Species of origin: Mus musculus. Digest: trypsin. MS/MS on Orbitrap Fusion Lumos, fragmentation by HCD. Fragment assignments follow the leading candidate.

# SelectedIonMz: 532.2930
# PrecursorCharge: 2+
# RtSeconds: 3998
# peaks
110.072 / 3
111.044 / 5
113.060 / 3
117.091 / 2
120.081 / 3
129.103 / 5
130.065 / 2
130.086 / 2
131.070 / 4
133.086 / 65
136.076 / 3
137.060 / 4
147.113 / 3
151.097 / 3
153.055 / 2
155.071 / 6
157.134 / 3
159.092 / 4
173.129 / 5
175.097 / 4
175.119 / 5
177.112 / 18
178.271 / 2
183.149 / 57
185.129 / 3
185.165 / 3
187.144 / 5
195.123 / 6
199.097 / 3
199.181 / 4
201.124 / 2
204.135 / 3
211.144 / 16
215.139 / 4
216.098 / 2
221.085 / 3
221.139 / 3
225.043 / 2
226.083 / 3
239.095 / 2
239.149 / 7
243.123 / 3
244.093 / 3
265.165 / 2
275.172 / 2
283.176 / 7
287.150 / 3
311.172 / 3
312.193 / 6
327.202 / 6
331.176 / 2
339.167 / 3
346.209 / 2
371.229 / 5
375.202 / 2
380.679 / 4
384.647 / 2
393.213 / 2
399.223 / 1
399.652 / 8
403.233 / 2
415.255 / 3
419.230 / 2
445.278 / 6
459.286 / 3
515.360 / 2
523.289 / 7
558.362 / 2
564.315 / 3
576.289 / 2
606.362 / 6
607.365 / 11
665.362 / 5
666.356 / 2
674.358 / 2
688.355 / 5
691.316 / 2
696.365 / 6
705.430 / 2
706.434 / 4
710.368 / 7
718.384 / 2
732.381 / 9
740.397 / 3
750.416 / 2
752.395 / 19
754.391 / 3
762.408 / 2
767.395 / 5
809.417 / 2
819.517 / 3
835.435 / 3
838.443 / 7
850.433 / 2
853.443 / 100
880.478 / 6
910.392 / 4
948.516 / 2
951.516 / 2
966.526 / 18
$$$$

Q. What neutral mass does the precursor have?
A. (m/z − 1.00728) × 2 = 1062.571 Da.

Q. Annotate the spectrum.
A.
120.081,immonium F
175.119,y1
183.149,a2
211.144,b2
312.193,b3
371.229,a4
399.223,b4
523.289,p-H2O++
564.315,y4
665.362,y5
752.395,y6
835.435,y7-H2O
853.443,y7
948.516,y8-H2O
966.526,y8

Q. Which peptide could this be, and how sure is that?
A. PITSTFLER
Confidence: 99%

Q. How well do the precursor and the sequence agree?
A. The deviation from the calculated m/z of 532.2928 is +0.5 ppm.

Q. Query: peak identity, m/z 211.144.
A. m/z 211.144 is labelled b2, which refers to the first 2 residues (PI), charge 1+.

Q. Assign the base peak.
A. m/z 853.443 is y7: the last 7 residues (TSTFLER), charge 1+.